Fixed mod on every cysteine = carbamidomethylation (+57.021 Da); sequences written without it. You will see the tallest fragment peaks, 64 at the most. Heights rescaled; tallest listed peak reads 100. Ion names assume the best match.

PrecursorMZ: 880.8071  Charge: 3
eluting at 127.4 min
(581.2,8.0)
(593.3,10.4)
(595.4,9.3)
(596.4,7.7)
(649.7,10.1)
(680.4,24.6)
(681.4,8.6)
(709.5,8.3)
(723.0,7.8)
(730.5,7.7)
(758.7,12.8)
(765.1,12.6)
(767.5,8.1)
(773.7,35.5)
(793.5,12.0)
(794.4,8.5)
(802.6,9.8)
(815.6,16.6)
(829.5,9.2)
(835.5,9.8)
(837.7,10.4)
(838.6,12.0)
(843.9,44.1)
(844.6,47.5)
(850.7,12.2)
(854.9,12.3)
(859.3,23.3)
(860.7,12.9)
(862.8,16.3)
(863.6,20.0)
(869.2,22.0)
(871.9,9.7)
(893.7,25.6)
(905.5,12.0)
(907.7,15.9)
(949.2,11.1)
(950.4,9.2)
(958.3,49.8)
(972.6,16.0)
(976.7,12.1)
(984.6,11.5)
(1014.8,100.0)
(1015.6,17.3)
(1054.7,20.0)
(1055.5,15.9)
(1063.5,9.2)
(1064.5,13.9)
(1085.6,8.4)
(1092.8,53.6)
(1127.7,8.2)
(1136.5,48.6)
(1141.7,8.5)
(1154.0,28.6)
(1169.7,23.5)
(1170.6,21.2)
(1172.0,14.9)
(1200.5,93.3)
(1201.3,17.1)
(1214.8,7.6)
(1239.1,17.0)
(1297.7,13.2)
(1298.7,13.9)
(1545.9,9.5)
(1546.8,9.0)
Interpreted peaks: y8+ 829.5, y9+ 976.7, y14++ 758.7, y15++ 815.6, y16++ 843.9, y17++ 893.7, y18++ 958.3, y19++ 1014.8, y20++ 1064.5, y21++ 1092.8, y22++ 1136.5, y23++ 1172.0, y24++ 1200.5, b7-H2O+ 595.4, b8-NH3+ 709.5, b16-H2O++ 767.5
Best match: QLGASGVLEVGNNIQAIFGPRSDGLK
Conf.: 0.99
Modified residues: none; Molecular formula: C115H190N34O37; Monoisotopic mass: 2639.4031 Da; Cleavages seen: 13 of 25; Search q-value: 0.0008; Protein match: PTS system glucose-specific EIICBA component (ptsG, P20166); Position in protein: 482-507; Precursor neutral mass: 2639.399 Da

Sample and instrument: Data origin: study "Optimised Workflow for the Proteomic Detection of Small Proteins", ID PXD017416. The analysed material came from Bacillus subtilis subsp. subtilis str. 168. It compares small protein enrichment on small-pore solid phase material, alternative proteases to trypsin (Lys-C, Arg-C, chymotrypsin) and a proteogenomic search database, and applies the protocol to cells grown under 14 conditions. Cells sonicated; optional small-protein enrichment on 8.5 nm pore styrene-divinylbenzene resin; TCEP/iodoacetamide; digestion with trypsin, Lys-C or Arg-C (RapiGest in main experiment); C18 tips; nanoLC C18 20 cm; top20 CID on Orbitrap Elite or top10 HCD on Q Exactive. The digest was prepared with trypsin. Acquired with CID fragmentation. Low-resolution MS/MS; allow 0.5 m/z on fragment masses.